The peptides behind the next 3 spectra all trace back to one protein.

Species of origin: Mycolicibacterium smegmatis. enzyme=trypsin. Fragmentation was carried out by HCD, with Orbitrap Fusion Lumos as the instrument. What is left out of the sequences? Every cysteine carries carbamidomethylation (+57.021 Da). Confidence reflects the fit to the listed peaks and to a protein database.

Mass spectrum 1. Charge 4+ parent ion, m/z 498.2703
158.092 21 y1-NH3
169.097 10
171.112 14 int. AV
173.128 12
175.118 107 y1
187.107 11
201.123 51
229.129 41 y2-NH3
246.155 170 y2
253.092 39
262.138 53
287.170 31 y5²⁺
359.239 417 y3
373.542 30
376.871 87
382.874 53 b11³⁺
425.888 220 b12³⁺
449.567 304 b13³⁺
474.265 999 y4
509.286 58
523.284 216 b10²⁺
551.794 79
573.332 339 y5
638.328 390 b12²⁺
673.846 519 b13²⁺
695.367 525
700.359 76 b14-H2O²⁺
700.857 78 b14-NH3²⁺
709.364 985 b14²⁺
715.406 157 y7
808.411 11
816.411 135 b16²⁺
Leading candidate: DGGVLRRPGHTEAAVDLAR, 0.99

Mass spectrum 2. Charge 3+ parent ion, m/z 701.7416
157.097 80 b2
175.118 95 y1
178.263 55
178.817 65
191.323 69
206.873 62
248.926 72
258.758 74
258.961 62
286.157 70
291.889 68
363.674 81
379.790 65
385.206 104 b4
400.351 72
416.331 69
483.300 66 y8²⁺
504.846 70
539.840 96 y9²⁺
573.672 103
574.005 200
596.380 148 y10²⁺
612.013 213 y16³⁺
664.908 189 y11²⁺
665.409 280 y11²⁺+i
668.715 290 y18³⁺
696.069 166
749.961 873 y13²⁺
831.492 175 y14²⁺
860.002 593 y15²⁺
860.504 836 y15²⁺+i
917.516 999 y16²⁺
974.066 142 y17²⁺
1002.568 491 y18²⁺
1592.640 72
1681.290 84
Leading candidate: VGLDGYGLHIIERVPLPVR, 0.99

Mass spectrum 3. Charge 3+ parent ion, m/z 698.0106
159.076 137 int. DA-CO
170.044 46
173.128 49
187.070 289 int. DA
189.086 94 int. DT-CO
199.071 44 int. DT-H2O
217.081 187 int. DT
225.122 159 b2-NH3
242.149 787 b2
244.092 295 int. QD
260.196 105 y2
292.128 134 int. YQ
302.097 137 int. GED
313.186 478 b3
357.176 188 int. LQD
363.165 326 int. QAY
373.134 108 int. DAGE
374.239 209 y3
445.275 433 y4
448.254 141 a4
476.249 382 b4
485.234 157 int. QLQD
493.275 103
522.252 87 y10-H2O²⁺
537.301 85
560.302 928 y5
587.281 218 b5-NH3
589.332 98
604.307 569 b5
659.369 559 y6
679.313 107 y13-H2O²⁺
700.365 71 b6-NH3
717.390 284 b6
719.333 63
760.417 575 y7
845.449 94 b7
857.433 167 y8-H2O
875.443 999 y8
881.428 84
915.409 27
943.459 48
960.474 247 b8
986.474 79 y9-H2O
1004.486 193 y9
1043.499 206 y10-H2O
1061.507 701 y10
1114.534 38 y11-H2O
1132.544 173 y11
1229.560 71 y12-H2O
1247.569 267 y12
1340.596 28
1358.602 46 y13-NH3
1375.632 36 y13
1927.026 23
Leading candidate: LQAYQLQDAGEDTVDANLK, 0.99

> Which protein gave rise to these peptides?
Riboflavin biosynthesis protein RibBA (ribAB, I7GAE8).

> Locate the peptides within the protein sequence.
DGGVLRRPGHTEAAVDLAR (135-153), LQAYQLQDAGEDTVDANLK (313-331), VGLDGYGLHIIERVPLPVR (367-385).

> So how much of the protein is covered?
Coverage: 57 of 439 residues, 13%.